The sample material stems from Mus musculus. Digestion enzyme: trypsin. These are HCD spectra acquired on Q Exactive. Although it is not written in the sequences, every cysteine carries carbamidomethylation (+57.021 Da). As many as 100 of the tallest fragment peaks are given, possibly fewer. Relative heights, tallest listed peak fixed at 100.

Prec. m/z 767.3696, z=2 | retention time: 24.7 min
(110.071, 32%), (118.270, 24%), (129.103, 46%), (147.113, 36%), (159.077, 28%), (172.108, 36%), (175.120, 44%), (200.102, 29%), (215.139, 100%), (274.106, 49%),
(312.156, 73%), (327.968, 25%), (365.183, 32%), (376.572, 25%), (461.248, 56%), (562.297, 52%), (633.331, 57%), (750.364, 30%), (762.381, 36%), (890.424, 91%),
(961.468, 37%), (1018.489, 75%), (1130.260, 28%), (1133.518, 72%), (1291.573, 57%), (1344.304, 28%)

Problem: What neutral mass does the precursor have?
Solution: With 1.00728 as the proton mass, (m/z − 1.00728) × 2 = 1532.725 Da.

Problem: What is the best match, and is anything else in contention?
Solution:
1. ELSADGAQEATGTQR (confidence 99%)

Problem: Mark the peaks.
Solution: 159.08 is internal SA, 172.11 is internal AQ-CO, 175.12 is y1, 200.10 is internal AQ, 215.14 is a2, 274.11 is internal SAD, 312.16 is b3-H2O, 461.25 is y4, 562.30 is y5, 633.33 is y6, 762.38 is y7, 890.42 is y8, 961.47 is y9, 1018.49 is y10, 1133.52 is y11, 1291.57 is y13

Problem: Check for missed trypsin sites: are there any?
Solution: None.

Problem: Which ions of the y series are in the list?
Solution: y1, y4, y5, y6, y7, y8, y9, y10, y11 and y13.